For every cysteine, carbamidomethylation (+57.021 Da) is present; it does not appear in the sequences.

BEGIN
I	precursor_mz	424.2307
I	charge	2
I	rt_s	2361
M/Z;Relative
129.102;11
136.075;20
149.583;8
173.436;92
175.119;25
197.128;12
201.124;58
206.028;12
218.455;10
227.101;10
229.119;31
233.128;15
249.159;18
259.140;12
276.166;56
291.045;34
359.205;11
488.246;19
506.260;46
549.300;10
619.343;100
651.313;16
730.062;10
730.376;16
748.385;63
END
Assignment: VELTETR 99%
Mods: none
Formula: C35H62N10O14
Calculated monoisotopic mass: 846.4447 Da
Backbone bonds with an ion: 5 of 6
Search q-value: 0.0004
Neutral mass: 846.447 Da
Order not shown by the fragments: T4-E5
Fragment ions: 175.119 [y1] | 276.166 [y2] | 506.260 [y4] | 619.343 [y5] | 748.385 [y6] | 229.119 [b2] | 259.140 [y2-17] | 488.246 [y4-18] | 730.376 [y6-18] | 201.124 [a2]

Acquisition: The sample originates from Mus musculus. The sample: material: testis lysate; treatment: SLX/SLXL1 antibody immunoprecipitation. The proteins underwent trypsin digestion. Tandem mass spectra were obtained by HCD.